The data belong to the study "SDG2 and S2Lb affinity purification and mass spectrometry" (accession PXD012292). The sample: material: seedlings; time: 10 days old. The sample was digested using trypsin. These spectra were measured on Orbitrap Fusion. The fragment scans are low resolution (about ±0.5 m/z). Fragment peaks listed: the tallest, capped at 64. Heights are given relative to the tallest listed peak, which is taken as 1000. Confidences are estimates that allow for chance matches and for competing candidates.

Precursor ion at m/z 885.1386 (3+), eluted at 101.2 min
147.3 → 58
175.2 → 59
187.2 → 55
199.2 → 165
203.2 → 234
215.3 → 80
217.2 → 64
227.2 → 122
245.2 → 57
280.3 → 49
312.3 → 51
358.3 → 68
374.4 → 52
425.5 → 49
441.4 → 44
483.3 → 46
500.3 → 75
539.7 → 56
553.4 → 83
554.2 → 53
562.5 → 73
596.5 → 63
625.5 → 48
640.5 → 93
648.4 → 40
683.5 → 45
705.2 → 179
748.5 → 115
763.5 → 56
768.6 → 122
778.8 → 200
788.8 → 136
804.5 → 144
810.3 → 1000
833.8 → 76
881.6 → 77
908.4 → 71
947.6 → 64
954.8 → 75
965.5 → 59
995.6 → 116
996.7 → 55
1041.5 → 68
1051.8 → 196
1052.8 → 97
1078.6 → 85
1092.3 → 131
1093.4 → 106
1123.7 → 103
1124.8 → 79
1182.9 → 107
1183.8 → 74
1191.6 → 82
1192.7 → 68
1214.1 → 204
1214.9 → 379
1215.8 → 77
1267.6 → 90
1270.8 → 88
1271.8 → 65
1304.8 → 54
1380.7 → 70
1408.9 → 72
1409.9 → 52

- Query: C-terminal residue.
  R, that is, arginine.

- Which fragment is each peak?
  y1 = 175.2, y2 = 312.3, y5 = 553.4, y6 = 640.5, y7 = 768.6, y8 = 881.6, y8++ = 441.4, y9 = 995.6, y10 = 1123.7, y10++ = 562.5, y17++ = 954.8, y19++ = 1092.3, y21++ = 1214.1, y22++ = 1270.8, b2 = 227.2, b10 = 1191.6, b11 = 1304.8, a2 = 199.2, y9 13C = 996.7, y10 13C = 1124.8, b10 13C = 1192.7

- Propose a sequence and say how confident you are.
  ILPFC[+57.0215]DQIM[+15.9949]GLLIQNLQSGALHR 0.99

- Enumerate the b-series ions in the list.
  b2, b10 and b11.